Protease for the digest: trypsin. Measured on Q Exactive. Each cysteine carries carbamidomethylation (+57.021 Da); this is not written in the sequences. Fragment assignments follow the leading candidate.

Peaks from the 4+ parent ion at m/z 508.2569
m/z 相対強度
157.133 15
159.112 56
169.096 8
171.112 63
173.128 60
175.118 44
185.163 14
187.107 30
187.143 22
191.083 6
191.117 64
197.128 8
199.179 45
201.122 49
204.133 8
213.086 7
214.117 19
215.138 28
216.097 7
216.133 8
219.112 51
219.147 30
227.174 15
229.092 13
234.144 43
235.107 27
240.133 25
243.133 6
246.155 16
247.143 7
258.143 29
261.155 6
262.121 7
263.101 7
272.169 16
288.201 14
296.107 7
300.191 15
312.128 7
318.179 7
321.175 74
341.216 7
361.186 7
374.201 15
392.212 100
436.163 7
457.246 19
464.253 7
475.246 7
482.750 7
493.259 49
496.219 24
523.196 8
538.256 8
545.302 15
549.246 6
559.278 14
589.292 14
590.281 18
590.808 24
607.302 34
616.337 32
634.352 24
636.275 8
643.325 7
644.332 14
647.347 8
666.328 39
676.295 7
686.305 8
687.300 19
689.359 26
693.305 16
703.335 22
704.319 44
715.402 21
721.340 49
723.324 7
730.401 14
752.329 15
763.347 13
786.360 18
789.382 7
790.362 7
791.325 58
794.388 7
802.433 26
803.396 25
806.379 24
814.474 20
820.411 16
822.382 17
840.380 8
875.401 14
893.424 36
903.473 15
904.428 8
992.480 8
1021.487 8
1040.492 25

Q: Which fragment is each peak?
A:
234.144 → y2 +SK
321.175 → y3 +S
392.212 → y4 +A
493.259 → y5 +T
607.302 → y6 +N
721.340 → y7 +N
820.411 → y8 +V
187.107 → b2 +VS
300.191 → b3 +I
806.379 → b7
893.424 → b8 +S
992.480 → b9 +V
216.133 → y2-H2O
374.201 → y4-H2O
475.246 → y5-H2O
589.292 → y6-H2O
590.281 → y6-NH3
703.335 → y7-H2O
704.319 → y7-NH3
1021.487 → y10-NH3
169.096 → b2-H2O
875.401 → b8-H2O
159.112 → a2
240.133 → int(SVA-H2O)
258.143 → int(SVA)
318.179 → int(VAF)
361.186 → int(FVN)

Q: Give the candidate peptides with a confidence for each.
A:
1. VSIM(ox)KACSVAFVNNTASSK | confident

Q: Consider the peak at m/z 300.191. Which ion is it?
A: The peak at m/z 300.191 comes from b3, that is, the first 3 residues (VSI), charge 1+.

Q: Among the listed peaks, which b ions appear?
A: b2, b3, b7, b8 and b9.